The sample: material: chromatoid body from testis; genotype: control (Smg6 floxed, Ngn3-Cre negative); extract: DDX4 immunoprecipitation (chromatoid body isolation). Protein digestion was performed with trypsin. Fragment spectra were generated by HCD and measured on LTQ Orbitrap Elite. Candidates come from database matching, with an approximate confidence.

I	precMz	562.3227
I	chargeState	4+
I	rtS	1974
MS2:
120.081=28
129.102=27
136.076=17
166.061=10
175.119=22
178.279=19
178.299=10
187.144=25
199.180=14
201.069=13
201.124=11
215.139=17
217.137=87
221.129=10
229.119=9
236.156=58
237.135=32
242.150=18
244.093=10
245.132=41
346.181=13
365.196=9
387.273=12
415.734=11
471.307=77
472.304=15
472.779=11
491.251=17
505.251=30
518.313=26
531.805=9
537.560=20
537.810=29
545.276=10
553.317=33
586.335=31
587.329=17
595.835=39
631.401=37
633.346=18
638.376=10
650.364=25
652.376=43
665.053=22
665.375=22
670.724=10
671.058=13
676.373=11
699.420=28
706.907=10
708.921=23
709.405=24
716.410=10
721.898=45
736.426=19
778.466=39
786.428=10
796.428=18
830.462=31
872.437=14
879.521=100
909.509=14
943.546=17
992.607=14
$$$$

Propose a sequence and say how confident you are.
* VHQLKDLLDQILMLDPAKR, probability 99%

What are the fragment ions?
175.12 [y1]; 471.31 [y4]; 236.16 [y4^2]; 586.34 [y5]; 699.42 [y6]; 830.46 [y7]; 415.73 [y7^2]; 943.55 [y8]; 650.36 [y11^2]; 706.91 [y12^2]; 670.72 [y17^3]; 716.41 [y18^3]; 537.56 [y18^4]; 237.14 [b2]; 365.20 [b3]; 531.81 [b9^2]; 595.84 [b10^2]; 652.38 [b11^2]; 708.92 [b12^2]; 537.81 [y18^4 13C]; 671.06 [y17^3 13C]